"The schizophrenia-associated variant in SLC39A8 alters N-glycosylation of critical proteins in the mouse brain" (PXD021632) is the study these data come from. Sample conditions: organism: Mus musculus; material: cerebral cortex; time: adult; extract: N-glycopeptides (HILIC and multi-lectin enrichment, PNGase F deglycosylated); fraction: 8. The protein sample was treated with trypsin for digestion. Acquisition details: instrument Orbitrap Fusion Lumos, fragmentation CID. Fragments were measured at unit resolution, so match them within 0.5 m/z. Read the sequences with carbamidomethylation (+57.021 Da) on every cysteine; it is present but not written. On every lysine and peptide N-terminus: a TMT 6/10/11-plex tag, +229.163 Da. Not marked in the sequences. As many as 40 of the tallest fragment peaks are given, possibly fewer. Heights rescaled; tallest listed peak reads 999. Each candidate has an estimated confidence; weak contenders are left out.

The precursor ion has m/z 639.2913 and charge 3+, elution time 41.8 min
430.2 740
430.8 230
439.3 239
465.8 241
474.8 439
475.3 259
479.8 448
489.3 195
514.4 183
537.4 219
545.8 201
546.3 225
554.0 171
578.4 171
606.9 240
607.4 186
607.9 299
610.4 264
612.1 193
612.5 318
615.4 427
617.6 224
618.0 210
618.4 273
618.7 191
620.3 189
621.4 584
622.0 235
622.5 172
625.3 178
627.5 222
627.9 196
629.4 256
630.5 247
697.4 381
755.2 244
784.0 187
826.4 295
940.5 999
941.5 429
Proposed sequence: FHN(deam)M(ox)TVNECFQSR
Est. probability: 90%
Could also be: none close
Theoretical neutral mass: 1914.8556 Da
Mass error: -1.8 ppm
Matched intensity: 34%
Cleavages seen: 7 of 12
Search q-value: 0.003
Residues the ladder does not order: F1-H2, M4-T5, F10-R13
Fragment annotation:
430.2 740 unknown
430.8 230 unknown
439.3 239 b(5)(2+)
465.8 241 unknown
474.8 439 unknown
475.3 259 unknown
479.8 448 b(6)-18(2+)
489.3 195 unknown
514.4 183 b(2)
537.4 219 y(4)
545.8 201 b(7)(2+)
546.3 225 unknown
554.0 171 unknown
578.4 171 unknown
606.9 240 unknown
607.4 186 unknown
607.9 299 unknown
610.4 264 b(8)(2+)
612.1 193 unknown
612.5 318 unknown
615.4 427 unknown
617.6 224 unknown
618.0 210 unknown
618.4 273 unknown
618.7 191 unknown
620.3 189 unknown
621.4 584 unknown
622.0 235 unknown
622.5 172 unknown
625.3 178 unknown
627.5 222 unknown
627.9 196 unknown
629.4 256 b(3)
630.5 247 unknown
697.4 381 y(5)
755.2 244 unknown
784.0 187 unknown
826.4 295 y(6)
940.5 999 y(7)
941.5 429 y(7) isotope